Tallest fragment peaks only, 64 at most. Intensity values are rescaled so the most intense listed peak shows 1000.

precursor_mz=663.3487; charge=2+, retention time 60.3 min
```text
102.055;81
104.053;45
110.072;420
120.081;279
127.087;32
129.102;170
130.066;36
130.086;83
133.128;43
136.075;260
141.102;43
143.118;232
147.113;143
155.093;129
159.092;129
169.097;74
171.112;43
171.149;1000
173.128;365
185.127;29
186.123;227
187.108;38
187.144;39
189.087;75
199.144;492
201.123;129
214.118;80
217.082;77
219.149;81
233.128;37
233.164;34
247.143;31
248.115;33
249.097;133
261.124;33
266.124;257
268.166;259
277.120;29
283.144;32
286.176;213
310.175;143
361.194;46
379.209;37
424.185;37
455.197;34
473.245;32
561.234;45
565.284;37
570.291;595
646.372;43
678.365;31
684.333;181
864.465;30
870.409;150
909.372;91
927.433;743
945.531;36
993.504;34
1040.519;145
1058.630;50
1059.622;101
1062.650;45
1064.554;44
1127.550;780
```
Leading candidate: VVSIGWNPYYK
Confidence: very strong, 99%
Other possibilities: nothing close
Elemental formula: C65H92N14O16; Calculated monoisotopic mass: 1324.6816 Da; Share of listed intensity explained: 68%; Cleavages seen: 8 of 10; Source protein: Riboflavin kinase (RFK, Q969G6); Protein positions: 62-72; Organism: Homo sapiens; Neutral mass: 1324.683 Da; Stretches of unproven order: P8-Y9
Ions assigned:
```text
102.055;81 [unassigned]
104.053;45 [unassigned]
110.072;420 [unassigned]
120.081;279 [unassigned]
127.087;32 [unassigned]
129.102;170 [y1-H2O]
130.066;36 [unassigned]
130.086;83 [y1-NH3]
133.128;43 [unassigned]
136.075;260 [imm Y]
141.102;43 [unassigned]
143.118;232 [IG-CO internal]
147.113;143 [y1]
155.093;129 [unassigned]
159.092;129 [imm W]
169.097;74 [VS-H2O internal]
171.112;43 [IG internal]
171.149;1000 [a2]
173.128;365 [SI-CO internal]
185.127;29 [unassigned]
186.123;227 [unassigned]
187.108;38 [VS internal]
187.144;39 [unassigned]
189.087;75 [unassigned]
199.144;492 [b2]
201.123;129 [SI internal]
214.118;80 [unassigned]
217.082;77 [unassigned]
219.149;81 [unassigned]
233.128;37 [PY-CO internal]
233.164;34 [unassigned]
247.143;31 [unassigned]
248.115;33 [unassigned]
249.097;133 [unassigned]
261.124;33 [PY internal]
266.124;257 [unassigned]
268.166;259 [b3-H2O]
277.120;29 [unassigned]
283.144;32 [unassigned]
286.176;213 [b3]
310.175;143 [y2]
361.194;46 [unassigned]
379.209;37 [unassigned]
424.185;37 [PYY internal]
455.197;34 [unassigned]
473.245;32 [unassigned]
561.234;45 [unassigned]
565.284;37 [unassigned]
570.291;595 [y4]
646.372;43 [unassigned]
678.365;31 [unassigned]
684.333;181 [y5]
864.465;30 [unassigned]
870.409;150 [y6]
909.372;91 [unassigned]
927.433;743 [y7]
945.531;36 [unassigned]
993.504;34 [unassigned]
1040.519;145 [y8]
1058.630;50 [unassigned]
1059.622;101 [unassigned]
1062.650;45 [unassigned]
1064.554;44 [unassigned]
1127.550;780 [y9]
```

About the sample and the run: Organism(s): Homo sapiens. Experimental condition: extract: diGly (K-epsilon-GG) ubiquitin remnant enrichment; method: triplex SILAC (light/medium/heavy), basic reversed-phase fractionation, Q Exactive; silac mix: light lenalidomide 1 uM, medium lenalidomide 0.1 uM, heavy DMSO; fraction: 2. Frag. method: HCD.